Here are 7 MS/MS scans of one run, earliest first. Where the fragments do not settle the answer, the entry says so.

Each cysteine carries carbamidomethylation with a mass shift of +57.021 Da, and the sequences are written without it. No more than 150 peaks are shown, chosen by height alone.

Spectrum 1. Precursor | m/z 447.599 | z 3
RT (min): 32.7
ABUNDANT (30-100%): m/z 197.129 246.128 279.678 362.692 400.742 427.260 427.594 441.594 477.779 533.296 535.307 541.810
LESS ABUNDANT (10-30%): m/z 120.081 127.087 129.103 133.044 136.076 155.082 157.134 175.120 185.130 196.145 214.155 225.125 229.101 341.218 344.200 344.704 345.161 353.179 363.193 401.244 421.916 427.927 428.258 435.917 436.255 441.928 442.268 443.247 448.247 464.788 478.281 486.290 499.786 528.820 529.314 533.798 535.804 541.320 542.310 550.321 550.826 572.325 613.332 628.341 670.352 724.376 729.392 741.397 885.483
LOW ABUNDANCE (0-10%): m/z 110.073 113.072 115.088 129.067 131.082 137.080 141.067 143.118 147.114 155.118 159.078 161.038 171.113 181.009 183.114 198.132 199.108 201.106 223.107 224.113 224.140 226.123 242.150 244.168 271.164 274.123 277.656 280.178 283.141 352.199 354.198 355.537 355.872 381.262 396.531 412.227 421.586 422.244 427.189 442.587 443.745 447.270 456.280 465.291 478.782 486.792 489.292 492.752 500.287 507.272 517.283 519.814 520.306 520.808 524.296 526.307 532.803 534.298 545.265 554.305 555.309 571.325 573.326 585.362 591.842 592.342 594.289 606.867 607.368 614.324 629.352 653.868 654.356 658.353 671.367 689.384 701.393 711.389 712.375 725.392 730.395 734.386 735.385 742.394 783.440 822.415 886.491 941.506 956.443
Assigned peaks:
175.120  y1
279.678  y4^2
344.200  y5^2
400.742  y6^2
486.290  y7^2
550.321  y8^2
606.867  y9^2
242.150  b2
783.440  b6
477.779  y7-NH3^2
541.810  y8-NH3^2
224.140  b2-H2O
225.125  b2-NH3
352.199  b3-H2O
353.179  b3-NH3
214.155  a2
441.594  precursor-H2O^3
280.178  y4^2 isotope
344.704  y5^2 isotope
401.244  y6^2 isotope
441.928  precursor-H2O^3 isotope
478.281  y7-NH3^2 isotope
478.782  y7-NH3^2 2nd isotope
486.792  y7^2 isotope
542.310  y8-NH3^2 isotope
550.826  y8^2 isotope
607.368  y9^2 isotope
Leading candidate: QLQK(carb)LEQRVR
Chance of being right: 0.85
Competing matches: none of these 0.15
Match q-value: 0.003 | Observed mass: 1339.775 Da | Stretches of unproven order: Q7-V9

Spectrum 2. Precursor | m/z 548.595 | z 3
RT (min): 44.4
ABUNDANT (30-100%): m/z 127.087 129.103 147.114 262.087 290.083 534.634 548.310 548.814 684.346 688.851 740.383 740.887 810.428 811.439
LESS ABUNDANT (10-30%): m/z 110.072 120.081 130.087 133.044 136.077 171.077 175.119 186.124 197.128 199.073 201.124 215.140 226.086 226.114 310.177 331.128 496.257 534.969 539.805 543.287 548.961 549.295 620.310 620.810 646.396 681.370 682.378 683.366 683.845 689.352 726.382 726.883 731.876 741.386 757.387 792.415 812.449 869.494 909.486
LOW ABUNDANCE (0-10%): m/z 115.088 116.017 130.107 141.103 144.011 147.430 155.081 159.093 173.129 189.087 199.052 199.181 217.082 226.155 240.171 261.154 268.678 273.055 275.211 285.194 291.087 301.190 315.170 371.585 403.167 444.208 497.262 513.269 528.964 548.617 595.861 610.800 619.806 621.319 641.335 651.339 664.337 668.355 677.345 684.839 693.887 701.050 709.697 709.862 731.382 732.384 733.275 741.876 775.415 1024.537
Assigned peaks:
147.114  y1
310.177  y2
496.257  y3
681.370  y5
810.428  y6
909.486  y7
620.310  y10^2
290.083  b2
403.167  b3
733.275  b6
129.103  y1-H2O
130.087  y1-NH3
792.415  y6-H2O
133.044  a1
262.087  a2
315.170  EGK internal
331.128  SEN internal
444.208  ISEN internal
136.077  imm. Y
159.093  imm. W
130.107  y1-H2O isotope
291.087  b2 isotope
497.262  y3 isotope
620.810  y10^2 isotope
682.378  y5 isotope
Leading candidate: CEISENVEGKWYK at M+2
Chance of being right: 0.98
Organism: Pogona vitticeps | Observed mass: 1642.763 Da (M+2 peak) | Stretches of unproven order: C1-E2, S4-N6, G9-K10

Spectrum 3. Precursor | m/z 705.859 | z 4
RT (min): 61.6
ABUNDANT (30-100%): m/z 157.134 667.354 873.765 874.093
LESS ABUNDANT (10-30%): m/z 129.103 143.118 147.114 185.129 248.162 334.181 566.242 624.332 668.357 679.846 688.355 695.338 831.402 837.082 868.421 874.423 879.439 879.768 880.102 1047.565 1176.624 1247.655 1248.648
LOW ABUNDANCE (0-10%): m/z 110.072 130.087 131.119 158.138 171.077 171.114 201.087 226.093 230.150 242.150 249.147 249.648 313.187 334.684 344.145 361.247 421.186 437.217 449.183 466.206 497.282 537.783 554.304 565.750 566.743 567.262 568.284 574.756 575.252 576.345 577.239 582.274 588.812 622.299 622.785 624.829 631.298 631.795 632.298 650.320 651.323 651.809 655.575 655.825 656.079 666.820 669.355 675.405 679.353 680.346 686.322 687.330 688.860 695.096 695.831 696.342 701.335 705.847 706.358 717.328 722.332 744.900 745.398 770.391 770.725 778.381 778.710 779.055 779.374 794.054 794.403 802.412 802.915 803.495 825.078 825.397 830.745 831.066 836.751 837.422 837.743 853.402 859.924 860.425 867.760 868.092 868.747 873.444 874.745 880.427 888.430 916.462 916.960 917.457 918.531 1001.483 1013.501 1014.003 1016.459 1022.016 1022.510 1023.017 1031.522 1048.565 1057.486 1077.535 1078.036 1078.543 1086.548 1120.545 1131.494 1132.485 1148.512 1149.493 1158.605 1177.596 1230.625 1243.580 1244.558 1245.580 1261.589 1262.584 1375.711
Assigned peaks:
147.114  y1
248.162  y2
361.247  y3
576.345  y5
675.405  y6
803.495  y7
918.531  y8
1047.565  y9
1176.624  y10
588.812  y10^2
1247.655  y11
624.332  y11^2
1375.711  y12
688.355  y12^2
744.900  y13^2
802.412  y14^2
859.924  y15^2
916.462  y16^2
1022.016  y18^2
836.751  y22^3
879.439  y23^3
185.129  b2
313.187  b3
650.320  b6
778.381  b7
666.820  b12^2
129.103  y1-H2O
130.087  y1-NH3
230.150  y2-H2O
1158.605  y10-H2O
1230.625  y11-NH3
679.353  y12-H2O^2
679.846  y12-NH3^2
1013.501  y18-NH3^2
1077.535  y19-NH3^2
888.430  b8-H2O
157.134  a2
201.087  EA internal
242.150  LQ internal
344.145  LDD internal
466.206  QEAH internal
110.072  imm. H
158.138  a2 isotope
624.829  y11^2 isotope
680.346  y12-NH3^2 isotope
688.860  y12^2 isotope
745.398  y13^2 isotope
802.915  y14^2 isotope
837.082  y22^3 isotope
837.422  y22^3 2nd isotope
860.425  y15^2 isotope
879.768  y23^3 isotope
880.102  y23^3 2nd isotope
916.960  y16^2 isotope
917.457  y16^2 2nd isotope
1014.003  y18-NH3^2 isotope
1022.510  y18^2 isotope
1023.017  y18^2 2nd isotope
1048.565  y9 isotope
1078.036  y19-NH3^2 isotope
1078.543  y19-NH3^2 2nd isotope
1248.648  y11 isotope
Leading candidate: ALQEAHQQT(-h2o)LDDLQAEEDKVNTLTK
Chance of being right: 0.65
Competing matches: ALQE(-h2o)AHQQTLDDLQAEEDKVNTLTK 0.15; none of these 0.20
The site of the modification is ambiguous.
Observed mass: 2819.407 Da

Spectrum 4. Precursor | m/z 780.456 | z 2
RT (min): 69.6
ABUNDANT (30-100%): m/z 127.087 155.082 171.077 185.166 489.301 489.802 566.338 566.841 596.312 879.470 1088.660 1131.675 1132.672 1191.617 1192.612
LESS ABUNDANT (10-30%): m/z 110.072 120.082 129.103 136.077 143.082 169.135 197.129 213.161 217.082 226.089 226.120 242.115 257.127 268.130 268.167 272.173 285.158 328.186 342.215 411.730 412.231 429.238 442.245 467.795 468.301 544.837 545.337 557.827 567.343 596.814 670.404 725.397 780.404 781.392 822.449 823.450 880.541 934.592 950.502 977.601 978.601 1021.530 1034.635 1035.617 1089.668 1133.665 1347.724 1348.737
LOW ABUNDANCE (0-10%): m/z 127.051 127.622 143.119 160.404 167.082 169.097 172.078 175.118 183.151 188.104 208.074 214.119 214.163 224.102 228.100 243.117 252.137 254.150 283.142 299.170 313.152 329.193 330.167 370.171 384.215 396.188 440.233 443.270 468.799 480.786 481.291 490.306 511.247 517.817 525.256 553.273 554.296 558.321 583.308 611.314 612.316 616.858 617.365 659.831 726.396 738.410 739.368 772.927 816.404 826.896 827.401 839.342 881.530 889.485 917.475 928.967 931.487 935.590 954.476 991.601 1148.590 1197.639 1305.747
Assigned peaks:
175.118  y1
272.173  y2
443.270  y3
670.404  y5
880.541  y7
977.601  y8
489.301  y8^2
1034.635  y9
517.817  y9^2
1131.675  y10
566.338  y10^2
616.858  y11^2
1347.724  y12
213.161  b2
328.186  b3
429.238  b4
583.308  b6
480.786  y8-NH3^2
557.827  y10-NH3^2
185.166  a2
252.137  PGP internal
330.167  LDT internal
214.163  b2 isotope
329.193  b3 isotope
481.291  y8-NH3^2 isotope
489.802  y8^2 isotope
490.306  y8^2 2nd isotope
566.841  y10^2 isotope
567.343  y10^2 2nd isotope
617.365  y11^2 isotope
978.601  y8 isotope
1132.672  y10 isotope
1348.737  y12 isotope
Leading candidate: VLDTPGPPINLK(carb)PR
Chance of being right: 0.90
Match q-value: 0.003 | Observed mass: 1558.897 Da | Stretches of unproven order: V1-L2, P8-I9, N10-L11

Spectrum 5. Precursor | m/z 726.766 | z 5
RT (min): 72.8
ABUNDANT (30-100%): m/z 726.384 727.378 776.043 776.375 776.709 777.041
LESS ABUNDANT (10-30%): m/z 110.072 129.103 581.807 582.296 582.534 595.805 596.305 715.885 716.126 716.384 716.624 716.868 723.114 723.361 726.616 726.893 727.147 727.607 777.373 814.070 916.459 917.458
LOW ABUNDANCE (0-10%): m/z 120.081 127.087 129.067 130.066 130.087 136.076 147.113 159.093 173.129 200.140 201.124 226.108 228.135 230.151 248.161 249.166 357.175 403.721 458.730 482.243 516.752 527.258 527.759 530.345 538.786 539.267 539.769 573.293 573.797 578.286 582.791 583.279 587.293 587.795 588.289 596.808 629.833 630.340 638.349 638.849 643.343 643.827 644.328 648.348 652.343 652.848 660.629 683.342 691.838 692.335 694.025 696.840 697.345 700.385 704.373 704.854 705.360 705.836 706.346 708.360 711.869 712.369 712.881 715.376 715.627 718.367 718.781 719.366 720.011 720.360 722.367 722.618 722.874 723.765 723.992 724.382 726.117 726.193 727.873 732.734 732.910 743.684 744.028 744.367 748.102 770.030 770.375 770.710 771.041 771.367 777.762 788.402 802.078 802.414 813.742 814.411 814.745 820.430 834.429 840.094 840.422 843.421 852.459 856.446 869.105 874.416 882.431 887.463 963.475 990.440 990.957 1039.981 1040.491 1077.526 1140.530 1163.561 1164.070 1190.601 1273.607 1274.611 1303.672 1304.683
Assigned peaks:
147.113  y1
248.161  y2
704.373  y6
916.459  y8
458.730  y8^2
527.258  y9^2
1140.530  y10
719.366  y13^2
720.011  y19^3
743.684  y20^3
1163.561  y21^2
776.043  y21^3
813.742  y22^3
648.348  b5
834.429  b6
963.475  b7
482.243  b7^2
1077.526  b8
539.267  b8^2
1190.601  b9
595.805  b9^2
1303.672  b10
652.343  b10^2
129.103  y1-H2O
130.087  y1-NH3
230.151  y2-H2O
573.293  y5-NH3
630.340  b5-H2O
587.293  b9-NH3^2
643.343  b10-H2O^2
643.827  b10-NH3^2
173.129  SL-CO internal
200.140  NL-CO internal
201.124  SL internal
228.135  NL internal
110.072  imm. H
136.076  imm. Y
159.093  imm. W
527.759  y9^2 isotope
539.769  b8^2 isotope
587.795  b9-NH3^2 isotope
596.305  b9^2 isotope
596.808  b9^2 2nd isotope
644.328  b10-NH3^2 isotope
652.848  b10^2 isotope
776.375  y21^3 isotope
776.709  y21^3 2nd isotope
777.041  y21^3 3rd isotope
814.070  y22^3 isotope
814.411  y22^3 2nd isotope
814.745  y22^3 3rd isotope
917.458  y8 isotope
1164.070  y21^2 isotope
1304.683  b10 isotope
Leading candidate: ARKEYWENLLPASGRPYCPSLSHPDNWGVTK at M+1
Chance of being right: 0.99
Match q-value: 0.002 | Organism: Pogona vitticeps | Observed mass: 3628.794 Da (M+1 peak) | Stretches of unproven order: A1-Y5, S13-C18, P19-L21, P24-D25, N26-V29

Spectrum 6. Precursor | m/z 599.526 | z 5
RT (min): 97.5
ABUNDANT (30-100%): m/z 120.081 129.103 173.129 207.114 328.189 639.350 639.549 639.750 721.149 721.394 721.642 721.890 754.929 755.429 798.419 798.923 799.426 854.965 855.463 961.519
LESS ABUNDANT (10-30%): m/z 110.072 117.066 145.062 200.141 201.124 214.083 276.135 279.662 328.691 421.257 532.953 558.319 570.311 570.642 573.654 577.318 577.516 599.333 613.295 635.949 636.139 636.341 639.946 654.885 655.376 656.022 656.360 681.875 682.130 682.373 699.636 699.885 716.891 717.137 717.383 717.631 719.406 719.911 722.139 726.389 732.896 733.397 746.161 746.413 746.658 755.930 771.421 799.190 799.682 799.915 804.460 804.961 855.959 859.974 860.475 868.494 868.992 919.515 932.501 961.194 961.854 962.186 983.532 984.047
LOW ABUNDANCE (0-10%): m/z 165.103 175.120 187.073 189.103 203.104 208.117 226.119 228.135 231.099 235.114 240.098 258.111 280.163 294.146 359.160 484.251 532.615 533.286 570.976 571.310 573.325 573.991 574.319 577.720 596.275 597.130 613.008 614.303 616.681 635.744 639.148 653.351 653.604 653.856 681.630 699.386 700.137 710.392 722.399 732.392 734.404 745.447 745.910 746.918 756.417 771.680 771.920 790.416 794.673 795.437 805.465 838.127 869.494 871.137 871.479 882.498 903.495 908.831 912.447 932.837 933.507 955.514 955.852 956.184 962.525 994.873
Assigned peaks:
745.447  y6
882.498  y7
654.885  y12^2
719.406  y13^2
754.929  y14^2
804.460  y15^2
868.494  y16^2
983.532  y18^2
656.022  y18^3
228.135  b2
484.251  b4
613.295  b5
726.389  b6
912.447  b8
129.103  y1-H2O
710.392  y13-H2O^2
745.910  y14-H2O^2
746.413  y14-NH3^2
859.974  y16-NH3^2
596.275  b5-NH3
200.141  a2
110.072  imm. H
614.303  b5 isotope
656.360  y18^3 isotope
719.911  y13^2 isotope
746.918  y14-NH3^2 isotope
755.429  y14^2 isotope
755.930  y14^2 2nd isotope
804.961  y15^2 isotope
805.465  y15^2 2nd isotope
860.475  y16-NH3^2 isotope
868.992  y16^2 isotope
869.494  y16^2 2nd isotope
Leading candidate: NLQQEIADLTEQVAEGGKAIHELEKVK at M+3
Chance of being right: 0.90
Observed mass: 2992.594 Da (M+3 peak) | Stretches of unproven order: N1-L2, A7-D8, T10-E11, G16-I20, E22-K27

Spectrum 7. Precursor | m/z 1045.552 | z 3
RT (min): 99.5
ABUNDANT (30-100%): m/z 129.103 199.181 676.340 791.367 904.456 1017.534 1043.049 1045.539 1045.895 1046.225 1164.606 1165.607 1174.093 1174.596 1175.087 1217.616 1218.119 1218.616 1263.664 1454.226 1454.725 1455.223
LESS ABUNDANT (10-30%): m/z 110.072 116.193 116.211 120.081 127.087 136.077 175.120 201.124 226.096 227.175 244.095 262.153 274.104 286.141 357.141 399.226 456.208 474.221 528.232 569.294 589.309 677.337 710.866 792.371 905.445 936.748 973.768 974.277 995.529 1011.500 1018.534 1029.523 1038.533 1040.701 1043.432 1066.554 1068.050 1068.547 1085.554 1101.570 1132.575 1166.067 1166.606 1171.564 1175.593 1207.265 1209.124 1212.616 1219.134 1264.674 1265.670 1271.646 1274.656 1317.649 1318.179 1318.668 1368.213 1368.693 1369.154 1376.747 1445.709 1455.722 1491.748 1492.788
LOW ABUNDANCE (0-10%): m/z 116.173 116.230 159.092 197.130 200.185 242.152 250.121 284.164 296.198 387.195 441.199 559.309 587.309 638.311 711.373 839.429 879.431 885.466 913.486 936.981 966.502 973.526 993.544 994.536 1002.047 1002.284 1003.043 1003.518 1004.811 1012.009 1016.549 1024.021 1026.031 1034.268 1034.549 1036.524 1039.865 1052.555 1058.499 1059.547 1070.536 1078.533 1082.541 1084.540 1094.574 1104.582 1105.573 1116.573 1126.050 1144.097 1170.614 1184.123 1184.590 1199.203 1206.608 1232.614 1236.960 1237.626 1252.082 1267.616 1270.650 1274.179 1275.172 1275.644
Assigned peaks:
175.120  y1
589.309  y5
676.340  y6
791.367  y7
904.456  y8
1017.534  y9
1164.606  y10
1263.664  y11
1376.747  y12
1011.500  y18^2
1068.050  y19^2
1174.093  y21^2
1217.616  y22^2
1274.179  y23^2
1317.649  y24^2
1368.213  y25^2
1454.226  y27^2
227.175  b2
399.226  b4
587.309  b6
879.431  b17^2
1059.547  y19-NH3^2
1116.573  y20-H2O^2
1209.124  y22-NH3^2
1445.709  y27-NH3^2
569.294  b6-H2O
1094.574  b11-H2O
199.181  a2
559.309  a6
274.104  GDT internal
286.141  IGD internal
441.199  PDID internal
528.232  PDIDS internal
120.081  imm. F
200.185  a2 isotope
677.337  y6 isotope
792.371  y7 isotope
1012.009  y18^2 isotope
1018.534  y9 isotope
1068.547  y19^2 isotope
1165.607  y10 isotope
1166.606  y10 2nd isotope
1174.596  y21^2 isotope
1218.119  y22^2 isotope
1218.616  y22^2 2nd isotope
1264.674  y11 isotope
1265.670  y11 2nd isotope
1454.725  y27^2 isotope
1455.223  y27^2 2nd isotope
1455.722  y27^2 3rd isotope
Leading candidate: LIGDTSLSPDIDSEAKDIVFLIDSSNNVR at M+1
Chance of being right: 0.90
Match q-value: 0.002 | Organism: Pogona vitticeps | Observed mass: 3133.634 Da (M+1 peak) | Stretches of unproven order: G3-D4, P9-D10, D12-D17, S25-V28

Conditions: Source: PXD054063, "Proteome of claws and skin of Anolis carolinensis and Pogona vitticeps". The study covers Anolis carolinensis and Pogona vitticeps. The digest was prepared with trypsin. Tandem mass spectra were obtained on Orbitrap Exploris 480 by means of HCD fragmentation.